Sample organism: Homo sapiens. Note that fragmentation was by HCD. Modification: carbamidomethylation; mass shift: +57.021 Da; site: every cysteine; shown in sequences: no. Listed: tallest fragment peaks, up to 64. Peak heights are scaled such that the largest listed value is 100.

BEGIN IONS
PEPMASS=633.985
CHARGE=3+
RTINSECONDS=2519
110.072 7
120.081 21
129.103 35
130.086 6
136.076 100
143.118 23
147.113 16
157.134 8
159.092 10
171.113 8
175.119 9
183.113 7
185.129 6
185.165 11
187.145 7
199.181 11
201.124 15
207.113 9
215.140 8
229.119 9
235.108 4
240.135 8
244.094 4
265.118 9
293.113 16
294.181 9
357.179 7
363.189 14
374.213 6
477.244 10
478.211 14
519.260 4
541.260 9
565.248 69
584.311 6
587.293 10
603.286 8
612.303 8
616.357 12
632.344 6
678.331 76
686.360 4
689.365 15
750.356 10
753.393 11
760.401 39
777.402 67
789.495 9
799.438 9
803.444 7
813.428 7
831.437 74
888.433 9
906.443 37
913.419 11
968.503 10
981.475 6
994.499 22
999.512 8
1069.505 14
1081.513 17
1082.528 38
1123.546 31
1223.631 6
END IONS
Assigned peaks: Imm-F = 120.081, y_1-H2O = 129.103, y_1-NH3 = 130.086, Imm-Y = 136.076, internal-LG-CO = 143.118, y_1 = 147.113, internal-LG = 171.113, internal-LS-H2O = 183.113, internal-LS = 201.124, internal-AY-CO = 207.113, internal-DL = 229.119, internal-AY = 235.108, internal-QD = 244.094, internal-YE-CO = 265.118, internal-YE = 293.113, internal-QDL = 357.179, y_3 = 363.189, y_4 = 478.211, b_4 = 519.260, y_5 = 565.248, b_5 = 632.344, y_6 = 678.331, b_6 = 689.365, b_7 = 760.401, y_7 = 777.402, a_8 = 803.444, b_8-H2O = 813.428, b_8 = 831.437, y_8-H2O = 888.433, y_8 = 906.443, b_9 = 994.499, y_9 = 1069.505, b_10 = 1123.546
Suggested sequence: KFQDLGAAYEVLSDSEK
How sure: almost certain, 99%
Share of listed intensity explained: 73%
Bonds covered: 12 of 16
Protein match: DnaJ homolog subfamily B member 11 (DNAJB11, Q9UBS4)
Protein positions: 66-82
Organism: Homo sapiens
Observed mass: 1898.933 Da
Residues whose order the peaks leave open: K1-D4, S15-E16